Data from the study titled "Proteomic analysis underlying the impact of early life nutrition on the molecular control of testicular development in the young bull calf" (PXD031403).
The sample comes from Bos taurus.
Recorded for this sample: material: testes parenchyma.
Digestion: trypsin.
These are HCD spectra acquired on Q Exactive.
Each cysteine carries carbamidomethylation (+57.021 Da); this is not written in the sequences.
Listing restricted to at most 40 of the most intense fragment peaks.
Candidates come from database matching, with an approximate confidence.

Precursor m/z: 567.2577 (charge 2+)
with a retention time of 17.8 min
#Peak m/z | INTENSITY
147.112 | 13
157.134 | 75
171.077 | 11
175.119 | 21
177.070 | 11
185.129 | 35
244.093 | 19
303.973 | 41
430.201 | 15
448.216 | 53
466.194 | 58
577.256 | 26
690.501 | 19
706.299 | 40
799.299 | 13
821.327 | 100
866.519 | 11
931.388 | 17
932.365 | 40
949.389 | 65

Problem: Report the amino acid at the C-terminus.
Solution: Arginine, i.e. R.

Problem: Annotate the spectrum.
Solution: 157.134 is a2; 175.119 is y1; 185.129 is b2; 244.093 is internal QD; 430.201 is y4-H2O; 448.216 is y4; 466.194 is y8-H2O²⁺; 577.256 is y5; 706.299 is y6; 821.327 is y7; 932.365 is y8-NH3; 949.389 is y8

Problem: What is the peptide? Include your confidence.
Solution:
  ALQDEEGSER (confidence 99%)

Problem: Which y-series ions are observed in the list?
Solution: y1, y4, y5, y6, y7 and y8.

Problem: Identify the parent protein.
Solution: TMEM176B protein (TMEM176B, A6H741), residues 233 to 242.